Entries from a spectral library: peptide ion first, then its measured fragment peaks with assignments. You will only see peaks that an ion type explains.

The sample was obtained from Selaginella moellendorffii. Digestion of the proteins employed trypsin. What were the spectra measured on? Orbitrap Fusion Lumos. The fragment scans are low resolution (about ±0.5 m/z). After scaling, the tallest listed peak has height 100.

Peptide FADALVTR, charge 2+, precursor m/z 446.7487
• 674.6, 100% (y6)
• 438.0, 50% (precursor-H2O²⁺)
• 375.3, 34% (y3)
• 675.5, 28% (y6 isotope)
• 488.4, 27% (y4)
• 518.4, 22% (b5)
• 219.2, 18% (b2)
• 559.5, 15% (y5)
• 334.3, 15% (b3)
• 405.3, 13% (b4)
• 745.6, 12% (y7)
• 191.2, 9% (a2)
• 276.3, 9% (y2)
• 519.4, 8% (b5 isotope)
• 376.3, 8% (y3 isotope)
• 617.4, 8% (b6)
• 157.3, 8% (y1-H2O)
• 489.4, 8% (y4 isotope)
Est. probability: 0.99

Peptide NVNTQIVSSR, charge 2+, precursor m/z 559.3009
• 550.7, 100% (precursor-H2O²⁺)
• 904.7, 48% (y8)
• 905.7, 22% (y8 isotope)
• 349.3, 16% (y3)
• 769.6, 13% (b7)
• 448.4, 10% (y4)
• 670.5, 10% (b6)
• 790.6, 10% (y7)
• 502.6, 7% (y9²⁺)
• 886.7, 7% (y8-H2O)
• 689.6, 7% (y6)
• 752.6, 6% (b7-NH3)
• 214.2, 6% (b2)
• 544.6, 6% (y5-NH3)
Est. probability: 0.99

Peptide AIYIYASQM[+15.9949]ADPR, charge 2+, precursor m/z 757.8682
• 748.8, 100% (precursor-H2O²⁺)
• 1243.7, 59% (b11)
• 1244.9, 37% (b11 isotope)
• 1054.8, 21% (y9)
• 891.7, 21% (y8)
• 272.3, 16% (y2)
• 722.5, 15% (y12²⁺)
• 1128.8, 15% (b10)
• 1057.8, 14% (b9)
• 695.5, 13% (b6)
• 820.5, 12% (y7)
• 1130.0, 11% (b10 isotope)
Est. probability: 0.99